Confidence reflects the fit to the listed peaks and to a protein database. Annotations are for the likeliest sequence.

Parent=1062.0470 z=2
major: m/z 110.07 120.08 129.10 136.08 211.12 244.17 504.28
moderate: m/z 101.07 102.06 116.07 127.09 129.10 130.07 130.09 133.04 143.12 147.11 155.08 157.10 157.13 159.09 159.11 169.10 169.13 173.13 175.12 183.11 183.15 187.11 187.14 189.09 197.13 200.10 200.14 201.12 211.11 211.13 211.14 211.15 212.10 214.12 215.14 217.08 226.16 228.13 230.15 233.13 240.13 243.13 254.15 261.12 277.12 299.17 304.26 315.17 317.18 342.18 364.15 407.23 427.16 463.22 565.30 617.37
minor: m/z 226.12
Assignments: {"147.11": "y1", "244.17": "y2", "407.23": "y3", "504.28": "y4", "617.37": "y5", "230.15": "b2", "317.18": "b3", "129.10": "y1-H2O", "130.09": "y1-NH3", "226.16": "y2-H2O", "299.17": "b3-H2O", "342.18": "internal-NNL", "364.15": "internal-SEF", "463.22": "internal-SEFV", "102.06": "E immonium", "120.08": "F immonium", "136.08": "Y immonium"}
Top hit: TKSEFVDIMNNLNLPYPK
Confidence: highly likely, 90%
Modified residues: none
Chemical formula: C96H151N23O29S
Monoisotopic mass: 2122.0769 Da
Matched intensity: 49%
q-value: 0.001
Measured neutral mass: 2122.079 Da
Residues the ladder does not order: T1-K2, E4-N13

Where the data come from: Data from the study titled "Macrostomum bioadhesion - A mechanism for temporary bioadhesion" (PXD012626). The analysed material came from Macrostomum lignano. Protein digestion was performed with trypsin. Fragmentation: HCD; instrument: Q Exactive.